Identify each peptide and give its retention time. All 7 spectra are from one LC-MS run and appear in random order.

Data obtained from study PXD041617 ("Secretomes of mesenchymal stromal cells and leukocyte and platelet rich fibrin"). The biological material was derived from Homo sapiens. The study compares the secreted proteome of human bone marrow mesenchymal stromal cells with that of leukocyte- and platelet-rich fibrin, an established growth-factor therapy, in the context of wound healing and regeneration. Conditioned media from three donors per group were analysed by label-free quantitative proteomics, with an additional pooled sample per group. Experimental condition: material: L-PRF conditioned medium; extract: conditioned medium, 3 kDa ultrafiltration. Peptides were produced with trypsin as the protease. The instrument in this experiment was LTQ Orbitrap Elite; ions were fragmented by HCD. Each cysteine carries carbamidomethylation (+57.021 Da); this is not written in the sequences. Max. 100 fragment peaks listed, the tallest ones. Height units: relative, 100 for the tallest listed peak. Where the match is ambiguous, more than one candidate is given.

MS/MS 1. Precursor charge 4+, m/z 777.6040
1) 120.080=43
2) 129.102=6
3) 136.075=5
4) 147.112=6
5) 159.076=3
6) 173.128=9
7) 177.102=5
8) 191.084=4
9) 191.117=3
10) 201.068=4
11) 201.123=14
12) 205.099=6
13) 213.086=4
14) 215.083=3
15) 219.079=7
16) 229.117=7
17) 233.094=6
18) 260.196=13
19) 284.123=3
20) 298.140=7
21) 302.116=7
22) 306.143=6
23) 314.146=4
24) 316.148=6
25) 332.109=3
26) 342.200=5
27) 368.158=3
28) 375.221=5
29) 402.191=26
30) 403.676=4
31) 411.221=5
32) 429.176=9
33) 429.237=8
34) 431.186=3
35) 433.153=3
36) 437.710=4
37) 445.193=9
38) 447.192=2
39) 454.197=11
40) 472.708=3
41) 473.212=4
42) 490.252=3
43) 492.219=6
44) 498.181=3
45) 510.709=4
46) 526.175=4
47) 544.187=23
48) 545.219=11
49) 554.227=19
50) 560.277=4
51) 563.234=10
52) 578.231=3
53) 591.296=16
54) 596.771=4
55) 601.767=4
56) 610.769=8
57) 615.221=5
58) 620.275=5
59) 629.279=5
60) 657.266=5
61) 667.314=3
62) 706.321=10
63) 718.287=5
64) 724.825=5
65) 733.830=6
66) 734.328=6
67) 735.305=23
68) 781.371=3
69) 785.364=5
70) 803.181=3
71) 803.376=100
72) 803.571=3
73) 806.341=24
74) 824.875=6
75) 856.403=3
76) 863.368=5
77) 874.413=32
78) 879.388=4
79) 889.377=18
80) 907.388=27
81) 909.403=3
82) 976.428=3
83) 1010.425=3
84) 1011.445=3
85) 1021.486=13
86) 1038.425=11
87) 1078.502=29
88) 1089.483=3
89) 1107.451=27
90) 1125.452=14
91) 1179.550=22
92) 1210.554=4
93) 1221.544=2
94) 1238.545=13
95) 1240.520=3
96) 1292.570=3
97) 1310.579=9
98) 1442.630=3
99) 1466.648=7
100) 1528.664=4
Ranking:
* YRGDQDATMSILDISMMTGFAPDTDDLK [99%]
Peaks accounted for: 120.080 (immonium F), 129.102 (y1-18), 136.075 (immonium Y), 147.112 (y1), 159.076 (internal-TG), 173.128 (internal-SI-28), 191.084 (internal-MS-28), 201.068 (internal-MS-18), 201.123 (internal-SI), 205.099 (internal-TM-28), 213.086 (internal-PD), 215.083 (internal-TM-18), 219.079 (internal-MS), 229.117 (internal-LD), 233.094 (internal-TM), 260.196 (y2), 284.123 (internal-APD), 298.140 (internal-DIS-18), 306.143 (internal-TGF), 316.148 (internal-DIS), 332.109 (internal-DTD), 342.200 (internal-ILD), 368.158 (b6^2+), 375.221 (y3), 402.191 (y7^2+), 403.676 (b7^2+), 437.710 (y8^2+), 445.193 (b8-18^2+), 447.192 (internal-DISM), 454.197 (b8^2+), 490.252 (y4), 492.219 (b4), 510.709 (b9-18^2+), 544.187 (internal-PDTDD), 554.227 (b10-18^2+), 563.234 (b10^2+), 591.296 (y5), 610.769 (b11-18^2+), 620.275 (b5), 657.266 (internal-PDTDDL), 667.314 (b12-18^2+), 706.321 (y6), 724.825 (b13-18^2+), 733.830 (b13^2+), 734.328 (b13^2+ iso1), 735.305 (b6), 781.371 (b14-18^2+), 785.364 (y7-18), 803.376 (y7), 806.341 (b7), 856.403 (y8-18), 874.413 (y8), 879.388 (a8), 889.377 (b8-18), 907.388 (b8), 1021.486 (y9), 1038.425 (b9), 1078.502 (y10), 1107.451 (b10-18), 1125.452 (b10), 1179.550 (y11), 1210.554 (a11), 1238.545 (b11), 1292.570 (y12-18), 1310.579 (y12), 1466.648 (b13), 1528.664 (y14)
Eluted at 152.5 min

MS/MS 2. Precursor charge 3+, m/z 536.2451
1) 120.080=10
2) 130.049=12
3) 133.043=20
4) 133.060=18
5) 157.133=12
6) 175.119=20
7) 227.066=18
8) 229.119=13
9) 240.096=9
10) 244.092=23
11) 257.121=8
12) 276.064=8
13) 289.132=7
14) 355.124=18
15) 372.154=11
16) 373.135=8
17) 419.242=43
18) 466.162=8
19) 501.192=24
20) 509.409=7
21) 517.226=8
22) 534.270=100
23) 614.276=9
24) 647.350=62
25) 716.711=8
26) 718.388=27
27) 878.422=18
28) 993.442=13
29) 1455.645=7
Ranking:
* [+42.0106]-SDQQLDCALDLMR [99%]
Peaks accounted for: 130.049 (b1), 133.043 (immonium C(cam)), 175.119 (y1), 227.066 (b2-18), 229.119 (internal-LD), 244.092 (internal-DQ), 257.121 (internal-QQ), 276.064 (internal-DC), 289.132 (y2-17), 355.124 (b3-18), 373.135 (b3), 419.242 (y3), 501.192 (b4), 534.270 (y4), 614.276 (b5), 647.350 (y5), 718.388 (y6), 878.422 (y7), 993.442 (y8)
Eluted at 141.4 min

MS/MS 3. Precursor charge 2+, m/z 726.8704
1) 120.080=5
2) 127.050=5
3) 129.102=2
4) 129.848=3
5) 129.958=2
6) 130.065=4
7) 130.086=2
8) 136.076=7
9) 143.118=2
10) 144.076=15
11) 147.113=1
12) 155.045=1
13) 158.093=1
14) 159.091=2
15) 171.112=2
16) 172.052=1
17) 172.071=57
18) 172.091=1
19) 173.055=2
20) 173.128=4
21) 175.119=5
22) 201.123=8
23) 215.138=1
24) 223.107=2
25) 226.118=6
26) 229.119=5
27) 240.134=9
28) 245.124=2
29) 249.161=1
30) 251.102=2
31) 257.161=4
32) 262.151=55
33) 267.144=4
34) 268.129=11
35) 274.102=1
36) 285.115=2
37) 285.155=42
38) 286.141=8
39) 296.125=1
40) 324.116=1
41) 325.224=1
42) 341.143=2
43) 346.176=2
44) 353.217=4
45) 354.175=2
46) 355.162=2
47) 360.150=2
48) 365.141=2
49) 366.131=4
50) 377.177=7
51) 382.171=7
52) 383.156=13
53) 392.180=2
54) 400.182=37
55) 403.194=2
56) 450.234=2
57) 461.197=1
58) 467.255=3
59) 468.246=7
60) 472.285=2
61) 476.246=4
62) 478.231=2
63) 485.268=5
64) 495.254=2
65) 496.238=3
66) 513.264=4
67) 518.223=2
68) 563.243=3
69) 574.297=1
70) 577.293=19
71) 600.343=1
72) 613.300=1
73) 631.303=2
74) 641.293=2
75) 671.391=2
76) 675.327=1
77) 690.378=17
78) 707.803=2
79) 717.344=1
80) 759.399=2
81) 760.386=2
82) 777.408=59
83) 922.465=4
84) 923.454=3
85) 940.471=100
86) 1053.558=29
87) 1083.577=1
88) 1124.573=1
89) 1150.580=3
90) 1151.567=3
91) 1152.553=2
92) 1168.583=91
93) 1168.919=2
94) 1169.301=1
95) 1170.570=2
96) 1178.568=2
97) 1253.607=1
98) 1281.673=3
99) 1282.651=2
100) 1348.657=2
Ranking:
* NGIDIYSLTVDSR [99%]
Peaks accounted for: 136.076 (immonium Y), 143.118 (internal-GI-28), 144.076 (a2), 155.045 (b2-17), 158.093 (y1-17), 171.112 (internal-GI), 172.071 (b2), 173.128 (internal-SL-28), 175.119 (y1), 201.123 (internal-SL), 215.138 (internal-LT), 223.107 (internal-YS-28), 229.119 (internal-ID), 245.124 (y2-17), 251.102 (internal-YS), 257.161 (a3), 262.151 (y2), 267.144 (b3-18), 268.129 (b3-17), 285.155 (b3), 286.141 (internal-GID), 360.150 (y3-17), 377.177 (y3), 382.171 (b4-18), 383.156 (b4-17), 392.180 (internal-DIY), 400.182 (b4), 476.246 (y4), 485.268 (a5), 495.254 (b5-18), 496.238 (b5-17), 513.264 (b5), 577.293 (y5), 690.378 (y6), 759.399 (y7-18), 760.386 (y7-17), 777.408 (y7), 922.465 (y8-18), 923.454 (y8-17), 940.471 (y8), 1053.558 (y9), 1150.580 (y10-18), 1151.567 (y10-17), 1168.583 (y10), 1281.673 (y11)
Eluted at 101.8 min

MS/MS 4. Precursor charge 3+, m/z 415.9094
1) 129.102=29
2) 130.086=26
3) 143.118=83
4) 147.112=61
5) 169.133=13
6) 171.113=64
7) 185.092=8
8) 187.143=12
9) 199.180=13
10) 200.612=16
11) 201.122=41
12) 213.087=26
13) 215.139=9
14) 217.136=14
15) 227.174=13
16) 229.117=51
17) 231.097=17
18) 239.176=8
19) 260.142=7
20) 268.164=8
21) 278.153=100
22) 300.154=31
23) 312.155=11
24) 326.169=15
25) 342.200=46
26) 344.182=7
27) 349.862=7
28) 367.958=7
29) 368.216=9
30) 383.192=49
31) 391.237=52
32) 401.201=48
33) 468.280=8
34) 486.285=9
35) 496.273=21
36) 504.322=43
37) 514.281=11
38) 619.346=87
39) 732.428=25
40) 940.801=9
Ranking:
* AVETLLDLIMK [99%]
Peaks accounted for: 129.102 (y1-18), 130.086 (y1-17), 143.118 (a2), 147.112 (y1), 171.113 (b2), 187.143 (internal-TL-28), 199.180 (internal-LL-28), 201.122 (internal-VE-28), 213.087 (internal-ET-18), 215.139 (internal-TL), 227.174 (internal-LL), 229.117 (internal-VE), 231.097 (internal-ET), 260.142 (y2-18), 278.153 (y2), 300.154 (b3), 326.169 (internal-ETL-18), 342.200 (internal-LLD), 344.182 (internal-ETL), 383.192 (b4-18), 391.237 (y3), 401.201 (b4), 496.273 (b5-18), 504.322 (y4), 514.281 (b5), 619.346 (y5), 732.428 (y6)
Eluted at 152.2 min

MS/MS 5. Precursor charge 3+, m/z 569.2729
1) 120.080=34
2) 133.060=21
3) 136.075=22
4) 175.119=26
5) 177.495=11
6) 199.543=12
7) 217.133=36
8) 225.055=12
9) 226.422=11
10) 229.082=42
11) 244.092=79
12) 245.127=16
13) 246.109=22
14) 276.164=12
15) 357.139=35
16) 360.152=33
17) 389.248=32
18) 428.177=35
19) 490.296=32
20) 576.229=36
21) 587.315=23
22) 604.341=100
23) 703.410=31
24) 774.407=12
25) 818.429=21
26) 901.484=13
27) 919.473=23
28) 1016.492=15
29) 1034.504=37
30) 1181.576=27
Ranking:
* [+42.0106]-ADQAPFDTDVNTLTR [99%]
Peaks accounted for: 120.080 (immonium F), 175.119 (y1), 217.133 (internal-PF-28), 229.082 (b2), 244.092 (internal-DQ), 245.127 (internal-PF), 276.164 (y2), 357.139 (b3), 360.152 (internal-PFD), 389.248 (y3), 428.177 (b4), 490.296 (y4), 576.229 (internal-PFDTD), 587.315 (y5-17), 604.341 (y5), 703.410 (y6), 818.429 (y7), 901.484 (y8-18), 919.473 (y8), 1016.492 (y9-18), 1034.504 (y9), 1181.576 (y10)
Eluted at 113.0 min

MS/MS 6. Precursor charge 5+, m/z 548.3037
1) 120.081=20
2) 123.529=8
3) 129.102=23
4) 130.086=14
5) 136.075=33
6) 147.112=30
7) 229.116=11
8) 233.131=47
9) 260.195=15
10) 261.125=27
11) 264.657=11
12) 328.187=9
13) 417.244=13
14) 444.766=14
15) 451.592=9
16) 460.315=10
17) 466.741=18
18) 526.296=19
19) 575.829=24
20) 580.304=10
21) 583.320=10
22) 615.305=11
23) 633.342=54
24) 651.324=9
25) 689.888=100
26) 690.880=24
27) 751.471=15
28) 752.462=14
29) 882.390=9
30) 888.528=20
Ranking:
* M[+15.9949]LTELEKALNSIIDVYHKYSLIK [99%]
Peaks accounted for: 129.102 (y1-18), 130.086 (y1-17), 136.075 (immonium Y), 147.112 (y1), 229.116 (internal-ID), 233.131 (a2), 260.195 (y2), 261.125 (b2), 328.187 (internal-IDV), 444.766 (y7^2+), 460.315 (y4), 466.741 (b8^2+), 526.296 (y8^2+), 575.829 (y9^2+), 580.304 (b10^2+), 615.305 (b11-17^2+), 633.342 (y10^2+), 689.888 (y11^2+), 751.471 (y6), 888.528 (y7)
Eluted at 152.0 min

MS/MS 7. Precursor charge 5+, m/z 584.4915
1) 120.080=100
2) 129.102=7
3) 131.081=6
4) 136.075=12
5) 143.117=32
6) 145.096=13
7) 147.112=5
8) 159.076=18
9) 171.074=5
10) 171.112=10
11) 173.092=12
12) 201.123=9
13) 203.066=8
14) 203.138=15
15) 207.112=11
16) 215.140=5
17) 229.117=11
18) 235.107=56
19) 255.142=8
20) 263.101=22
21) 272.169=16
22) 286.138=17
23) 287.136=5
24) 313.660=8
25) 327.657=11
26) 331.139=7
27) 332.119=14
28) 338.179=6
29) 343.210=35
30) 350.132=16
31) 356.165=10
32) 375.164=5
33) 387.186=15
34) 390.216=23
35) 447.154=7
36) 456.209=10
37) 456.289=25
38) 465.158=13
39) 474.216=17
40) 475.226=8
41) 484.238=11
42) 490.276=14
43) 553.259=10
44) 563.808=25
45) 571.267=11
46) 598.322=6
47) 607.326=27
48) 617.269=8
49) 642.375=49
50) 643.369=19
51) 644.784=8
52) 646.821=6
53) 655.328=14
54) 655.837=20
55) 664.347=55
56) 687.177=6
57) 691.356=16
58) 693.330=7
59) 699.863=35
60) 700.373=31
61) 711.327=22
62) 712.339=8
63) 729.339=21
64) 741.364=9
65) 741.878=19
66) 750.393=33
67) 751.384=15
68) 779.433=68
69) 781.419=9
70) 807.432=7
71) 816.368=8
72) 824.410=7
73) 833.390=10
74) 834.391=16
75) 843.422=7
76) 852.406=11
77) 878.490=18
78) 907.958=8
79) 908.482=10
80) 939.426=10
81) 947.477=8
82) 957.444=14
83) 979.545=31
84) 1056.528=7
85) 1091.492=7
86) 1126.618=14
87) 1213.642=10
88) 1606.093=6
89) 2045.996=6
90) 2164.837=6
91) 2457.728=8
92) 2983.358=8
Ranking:
* TGLDSPTGIDFSDITANSFTVHWIAPR [99%]
Peaks accounted for: 120.080 (immonium F), 131.081 (a2), 143.117 (internal-GL-28), 145.096 (internal-TA-28), 159.076 (b2), 171.112 (internal-GL), 173.092 (internal-TA), 201.123 (internal-TV), 203.066 (internal-DS), 207.112 (internal-FS-28), 215.140 (internal-IT), 229.117 (internal-LD), 235.107 (internal-FS), 255.142 (y2-17), 263.101 (internal-DF), 272.169 (y2), 286.138 (internal-GLD), 287.136 (internal-TAN), 338.179 (internal-TVH), 343.210 (y3), 350.132 (internal-DFS), 387.186 (b4), 390.216 (y6^2+), 456.209 (b5-18), 456.289 (y4), 465.158 (internal-DFSD), 474.216 (b5), 484.238 (internal-PTGID), 490.276 (y8^2+), 553.259 (b6-18), 563.808 (y9^2+), 571.267 (b6), 598.322 (y10-18^2+), 607.326 (y10^2+), 642.375 (y5), 655.837 (y11-17^2+), 664.347 (y11^2+), 691.356 (y12-17^2+), 699.863 (y12^2+), 711.327 (b8-18), 729.339 (b8), 741.878 (y13-17^2+), 750.393 (y13^2+), 779.433 (y6), 824.410 (b9-18), 878.490 (y7), 907.958 (y16^2+), 939.426 (b10-18), 957.444 (b10), 979.545 (y8), 1126.618 (y9), 1213.642 (y10)
Eluted at 149.1 min